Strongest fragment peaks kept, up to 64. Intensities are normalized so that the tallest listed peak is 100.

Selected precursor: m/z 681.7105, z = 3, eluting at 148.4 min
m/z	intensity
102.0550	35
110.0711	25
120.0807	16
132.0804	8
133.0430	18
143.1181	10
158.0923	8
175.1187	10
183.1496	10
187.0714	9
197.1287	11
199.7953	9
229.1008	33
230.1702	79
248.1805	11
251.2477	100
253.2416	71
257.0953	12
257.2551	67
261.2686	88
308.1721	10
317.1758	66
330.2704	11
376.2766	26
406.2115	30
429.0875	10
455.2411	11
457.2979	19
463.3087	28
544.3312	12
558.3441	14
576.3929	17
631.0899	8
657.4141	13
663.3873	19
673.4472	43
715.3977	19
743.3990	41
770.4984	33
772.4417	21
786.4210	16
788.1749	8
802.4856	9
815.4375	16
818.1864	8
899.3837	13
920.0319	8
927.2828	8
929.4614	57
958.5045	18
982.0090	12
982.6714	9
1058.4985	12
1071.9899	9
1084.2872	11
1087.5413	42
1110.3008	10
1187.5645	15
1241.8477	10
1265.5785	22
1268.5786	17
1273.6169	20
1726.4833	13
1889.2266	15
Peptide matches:
#1 (tmt)-VQTVN(deam)GEEWPPLSK(tmt) (confident)
Mods: a TMT 6/10/11-plex tag on the N-terminus, deamidation on N5 and a TMT 6/10/11-plex tag on K14; Elemental formula: C87[13C]8H149N19[15N]2O28; Calculated mass: 2042.1090 Da; Matched intensity: 31%; Protein match: prostaglandin-endoperoxide synthase (MGAL_10B072841, A0A8B6H908); Residues: 240-253; Species: Mytilus galloprovincialis; Observed mass: 2042.110 Da
Fragment ions: 102.06 (immonium E); 230.17 (intact tag); 376.28 (y1); 457.30 (b2); 463.31 (y2); 558.34 (b3); 576.39 (y3); 657.41 (b4); 673.45 (y4); 743.40 (y11(2+)); 770.50 (y5); 772.44 (b5); 958.50 (b7); 1087.54 (b8); 1273.62 (b9)

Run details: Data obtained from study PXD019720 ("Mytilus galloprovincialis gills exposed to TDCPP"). Sample: Mytilus galloprovincialis. Recorded for this sample: run type: fraction series; material: gills; mixed conditions: control, solvent control (acetone) and TDCPP 10 µg/L at 7 and 28 days; extract: high pH reversed-phase peptide fraction; fraction: fraction 4. For digestion, trypsin was used. The experiment used LTQ Orbitrap Elite as its mass spectrometer.